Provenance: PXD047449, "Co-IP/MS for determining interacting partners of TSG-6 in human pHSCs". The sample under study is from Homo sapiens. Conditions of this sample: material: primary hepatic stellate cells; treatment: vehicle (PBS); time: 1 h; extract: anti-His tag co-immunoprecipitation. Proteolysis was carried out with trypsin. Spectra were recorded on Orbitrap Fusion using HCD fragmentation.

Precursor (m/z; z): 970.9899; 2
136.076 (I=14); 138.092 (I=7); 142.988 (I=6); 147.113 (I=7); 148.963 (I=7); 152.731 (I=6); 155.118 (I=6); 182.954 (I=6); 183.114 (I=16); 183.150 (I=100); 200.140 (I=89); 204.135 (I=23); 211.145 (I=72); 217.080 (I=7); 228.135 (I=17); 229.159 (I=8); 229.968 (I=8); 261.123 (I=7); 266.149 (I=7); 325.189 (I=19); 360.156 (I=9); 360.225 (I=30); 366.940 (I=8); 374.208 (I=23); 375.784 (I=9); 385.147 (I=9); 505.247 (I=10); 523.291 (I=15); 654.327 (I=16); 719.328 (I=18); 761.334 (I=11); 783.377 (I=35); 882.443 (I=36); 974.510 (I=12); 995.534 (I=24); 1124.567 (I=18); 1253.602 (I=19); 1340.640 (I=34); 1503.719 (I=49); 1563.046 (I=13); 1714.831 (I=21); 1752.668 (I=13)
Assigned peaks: imm(Y) = 136.076, y1 = 147.113, internal-LP-28 = 183.150, a2 = 200.140, y2 = 204.135, internal-LP = 211.145, internal-SE = 217.080, b2 = 228.135, b3 = 325.189, y3 = 360.225, internal-PIY = 374.208, y4 = 523.291, y5 = 654.327, internal-PIYSEE = 719.328, y6 = 783.377, y7 = 882.443, y8 = 995.534, y9 = 1124.567, y10 = 1253.602, y11 = 1340.640, y12 = 1503.719
Candidates, best first: {"NLPIYSEEIVEMYK(+27.99)GK": 0.90}
Mods: formylation on K14 | Molecular formula: C88H137N19O28S | Monoisotopic mass: 1939.9601 Da | Error: +2.6 ppm | Bonds covered: 14 of 15 | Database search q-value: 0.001 | Species: Homo sapiens | Observed mass: 1939.965 Da | Stretches of unproven order: N1-L2